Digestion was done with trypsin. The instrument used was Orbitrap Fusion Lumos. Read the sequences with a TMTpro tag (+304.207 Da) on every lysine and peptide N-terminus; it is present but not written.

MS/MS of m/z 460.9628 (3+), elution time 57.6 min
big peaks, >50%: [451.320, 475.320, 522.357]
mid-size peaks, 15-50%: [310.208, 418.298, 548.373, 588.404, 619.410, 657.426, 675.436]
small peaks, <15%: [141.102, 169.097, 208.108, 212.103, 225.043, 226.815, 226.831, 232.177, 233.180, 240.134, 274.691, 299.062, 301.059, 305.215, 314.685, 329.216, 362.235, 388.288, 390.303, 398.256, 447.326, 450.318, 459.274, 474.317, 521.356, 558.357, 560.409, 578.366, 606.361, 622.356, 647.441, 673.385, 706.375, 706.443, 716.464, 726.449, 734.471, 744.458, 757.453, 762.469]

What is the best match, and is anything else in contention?
IGLSSPAK
Confidence: very high

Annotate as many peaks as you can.
451.320 [y1], 522.357 [y2], 619.410 [y3], 310.208 [y3²⁺], 706.443 [y4], 418.298 [b1], 475.320 [b2], 588.404 [b3], 675.436 [b4], 762.469 [b5], 657.426 [b4-H2O], 744.458 [b5-H2O], 390.303 [a1], 447.326 [a2], 560.409 [a3], 647.441 [a4], 734.471 [a5], 141.102 [int PA-CO], 169.097 [int PA], 305.215 [cleaved tag]

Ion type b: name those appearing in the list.
b1, b2, b3, b4 and b5.

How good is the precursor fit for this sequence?
Taking 460.9617 as the calculated m/z, the error equals +2.3 ppm.

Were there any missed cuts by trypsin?
No.